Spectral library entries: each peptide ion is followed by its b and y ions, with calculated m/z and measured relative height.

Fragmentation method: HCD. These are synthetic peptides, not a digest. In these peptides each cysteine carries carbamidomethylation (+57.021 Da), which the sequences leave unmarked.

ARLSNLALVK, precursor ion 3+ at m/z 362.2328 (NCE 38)
```
147.113 → 71 = y_1
180.136 → 1 = y_3(2+)
214.634 → 1 = b_4(2+)
228.146 → 28 = b_2
246.181 → 49 = y_2
271.656 → 1 = b_5(2+)
341.230 → 10 = b_3
359.265 → 19 = y_3
428.262 → 22 = b_4
430.302 → 22 = y_4
542.305 → 100 = b_5
543.386 → 1 = y_5
655.389 → 7 = b_6
726.426 → 2 = b_7
```

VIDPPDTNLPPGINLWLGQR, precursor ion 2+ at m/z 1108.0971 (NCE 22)
```
175.119 → 1 = y_1
360.199 → 4 = y_3
473.283 → 1 = y_4
625.854 → 1 = y_11(2+)
637.319 → 1 = b_6
659.362 → 1 = y_5
738.367 → 2 = b_7
852.410 → 3 = b_8
886.489 → 4 = y_7
944.507 → 100 = y_17(2+)
965.494 → 32 = b_9
1002.021 → 27 = y_18(2+)
1062.547 → 1 = b_10
1153.648 → 3 = y_10
1250.700 → 46 = y_11
1329.705 → 3 = b_13
1363.784 → 3 = y_12
1477.827 → 3 = y_13
1578.875 → 2 = y_14
1742.911 → 1 = b_16
1855.995 → 2 = b_17
```

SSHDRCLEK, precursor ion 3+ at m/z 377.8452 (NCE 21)
```
147.113 → 23 = y_1
175.071 → 13 = b_2
410.703 → 27 = y_6(2+)
428.690 → 11 = b_7(2+)
479.232 → 100 = y_7(2+)
493.211 → 27 = b_8(2+)
522.748 → 35 = y_8(2+)
```

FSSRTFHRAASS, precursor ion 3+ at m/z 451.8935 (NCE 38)
```
106.050 → 14 = y_1
193.082 → 5 = y_2
235.108 → 2 = b_2
314.662 → 2 = y_6(2+)
388.196 → 1 = y_7(2+)
432.212 → 3 = b_7(2+)
438.720 → 1 = y_8(2+)
478.241 → 2 = b_4
491.257 → 8 = y_5
510.262 → 6 = b_8(2+)
516.770 → 8 = y_9(2+)
545.781 → 3 = b_9(2+)
560.286 → 44 = y_10(2+)
579.289 → 3 = b_5
581.299 → 4 = b_10(2+)
603.802 → 100 = y_11(2+)
624.815 → 1 = b_11(2+)
628.316 → 11 = y_6
726.357 → 2 = b_6
775.385 → 5 = y_7
863.416 → 1 = b_7
876.432 → 7 = y_8
```

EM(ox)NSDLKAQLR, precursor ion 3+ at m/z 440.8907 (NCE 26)
```
175.119 → 3 = y_1
244.153 → 1 = y_4(2+)
277.085 → 3 = b_2
288.203 → 5 = y_2
308.200 → 15 = y_5(2+)
364.742 → 55 = y_6(2+)
391.128 → 1 = b_3
416.262 → 9 = y_3
422.256 → 18 = y_7(2+)
465.772 → 32 = y_8(2+)
487.299 → 43 = y_4
522.793 → 100 = y_9(2+)
593.187 → 3 = b_5
596.311 → 8 = y_10(2+)
615.394 → 8 = y_5
728.478 → 2 = y_6
843.505 → 2 = y_7
```

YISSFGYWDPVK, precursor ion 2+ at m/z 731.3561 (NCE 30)
```
147.113 → 22 = y_1
277.155 → 30 = b_2
343.234 → 46 = y_3
364.187 → 6 = b_3
458.261 → 11 = y_4
644.340 → 13 = y_5
807.404 → 4 = y_6
864.425 → 40 = y_7
1011.493 → 19 = y_8
1098.526 → 23 = y_9
1185.557 → 100 = y_10
```

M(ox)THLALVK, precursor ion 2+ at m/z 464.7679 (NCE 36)
```
147.113 → 100 = y_1
246.181 → 33 = y_2
249.090 → 7 = b_2
250.120 → 1 = b_4(2+)
285.639 → 4 = b_5(2+)
340.726 → 34 = y_6(2+)
342.181 → 1 = b_6(2+)
359.265 → 9 = y_3
386.149 → 27 = b_3
391.250 → 10 = y_7(2+)
430.302 → 24 = y_4
499.233 → 33 = b_4
543.386 → 23 = y_5
570.270 → 72 = b_5
680.445 → 16 = y_6
683.354 → 28 = b_6
781.493 → 3 = y_7
```

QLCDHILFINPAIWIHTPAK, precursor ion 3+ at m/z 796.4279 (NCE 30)
```
147.113 → 23 = y_1
315.203 → 38 = y_3
440.721 → 26 = b_7(2+)
553.309 → 23 = y_5
567.327 → 39 = y_10(2+)
627.819 → 33 = b_10(2+)
767.350 → 37 = b_6
852.473 → 91 = y_7
880.435 → 26 = b_7
965.557 → 45 = y_8
1027.503 → 36 = b_8
1133.647 → 100 = y_10
1140.587 → 36 = b_9
1247.690 → 36 = y_11
1254.630 → 35 = b_10
```